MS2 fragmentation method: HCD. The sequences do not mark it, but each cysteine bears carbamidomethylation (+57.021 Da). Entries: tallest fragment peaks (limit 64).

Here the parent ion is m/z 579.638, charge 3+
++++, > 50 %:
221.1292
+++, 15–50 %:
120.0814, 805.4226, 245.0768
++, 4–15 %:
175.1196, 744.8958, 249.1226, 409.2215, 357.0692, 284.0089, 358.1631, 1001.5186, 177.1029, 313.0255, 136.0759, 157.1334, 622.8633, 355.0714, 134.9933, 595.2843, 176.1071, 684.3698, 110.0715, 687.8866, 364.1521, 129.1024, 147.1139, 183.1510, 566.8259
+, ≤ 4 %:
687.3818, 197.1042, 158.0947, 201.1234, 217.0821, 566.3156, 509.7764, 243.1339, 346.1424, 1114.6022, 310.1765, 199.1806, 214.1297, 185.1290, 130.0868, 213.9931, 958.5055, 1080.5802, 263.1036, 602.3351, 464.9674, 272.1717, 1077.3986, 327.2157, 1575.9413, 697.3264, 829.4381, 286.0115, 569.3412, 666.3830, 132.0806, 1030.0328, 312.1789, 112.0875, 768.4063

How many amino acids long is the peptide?
It has 15 residues.

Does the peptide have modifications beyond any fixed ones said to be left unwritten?
Modifications to report: none.

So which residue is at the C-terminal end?
Arginine, i.e. R.

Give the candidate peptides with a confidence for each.
1) TFDELIGRPIGEFSR	99%

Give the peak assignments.
175.1196 (y1); 409.2215 (y3); 595.2843 (y5); 805.4226 (y7); 509.7764 (y9++); 566.3156 (y10++); 622.8633 (y11++); 687.3818 (y12++); 744.8958 (y13++); 249.1226 (b2); 364.1521 (b3); 158.0947 (y1-NH3); 1001.5186 (y9-NH3); 1114.6022 (y10-NH3); 346.1424 (b3-H2O); 221.1292 (a2); 214.1297 (internal-GR); 217.0821 (internal-DE-CO); 243.1339 (internal-EL); 245.0768 (internal-DE); 263.1036 (internal-FD); 327.2157 (internal-IGR); 358.1631 (internal-DEL); 112.0875 (imm R-NH3); 120.0814 (imm F)

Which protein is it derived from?
High affinity cationic amino acid transporter 1 (SLC7A1, P30825), residues 135 to 149.

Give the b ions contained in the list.
b2 and b3.